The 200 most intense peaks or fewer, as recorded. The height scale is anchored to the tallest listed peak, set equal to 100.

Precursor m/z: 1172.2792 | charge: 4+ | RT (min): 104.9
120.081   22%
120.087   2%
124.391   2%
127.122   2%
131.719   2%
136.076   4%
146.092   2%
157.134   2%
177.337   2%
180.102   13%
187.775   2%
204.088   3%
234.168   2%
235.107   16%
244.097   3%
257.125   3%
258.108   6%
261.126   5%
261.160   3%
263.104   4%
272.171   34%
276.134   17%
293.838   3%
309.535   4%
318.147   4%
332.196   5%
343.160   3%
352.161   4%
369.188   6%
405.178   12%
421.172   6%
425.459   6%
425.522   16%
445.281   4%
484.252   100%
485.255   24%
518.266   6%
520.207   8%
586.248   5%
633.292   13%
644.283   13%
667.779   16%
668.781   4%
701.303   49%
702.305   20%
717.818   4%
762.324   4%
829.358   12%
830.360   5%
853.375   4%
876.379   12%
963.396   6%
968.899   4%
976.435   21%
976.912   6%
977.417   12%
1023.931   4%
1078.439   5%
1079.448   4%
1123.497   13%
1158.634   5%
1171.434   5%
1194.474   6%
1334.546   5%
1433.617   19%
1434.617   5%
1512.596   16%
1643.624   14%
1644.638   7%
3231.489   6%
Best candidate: LM(ox)GSLDENSDQQVDFQEYAVFLALITVMC(cam)NDFFQGC(cam)PDRP
Confidence in the match: secure
Modifications: oxidation on M2, carbamidomethylation on C29 and carbamidomethylation on C36; Chemical formula: C204H305N51O68S4; Calculated mass: 4685.0859 Da; Bonds covered: 20 of 39; Source protein: Protein S100-A2 (S100A2, P29034); Position in protein: 59-98; Taxon: Homo sapiens; Observed mass: 4685.088 Da
Peak labels:
120.08	imm. F
136.08	imm. Y
235.11	int YA
257.13	int QQ
258.11	int QE
261.13	b2
261.16	int FL
263.10	int DF
272.17	y2
276.13	int FQ
318.15	b3
332.20	int FLA
343.16	int QVD
369.19	y3-H2O
405.18	b4
421.17	int QEY
445.28	int FLAL
484.25	y4
485.26	y4 isotope
518.27	b5
520.21	int DFQE
633.29	b6
644.28	y5
667.78	y11-H2O++
701.30	y6
702.31	y6 isotope
762.32	b7
829.36	y7
830.36	y7 isotope
876.38	b8
963.40	b9
976.44	y8
1078.44	b10
1079.45	b10 isotope
1123.50	y9
1334.55	b12
1433.62	b13
1434.62	b13 isotope
1512.60	y12
1643.62	y13
1644.64	y13 isotope

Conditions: Material from Homo sapiens was analysed. The sample: method: LC-MS/MS Q Exactive. Spectra were acquired by HCD fragmentation.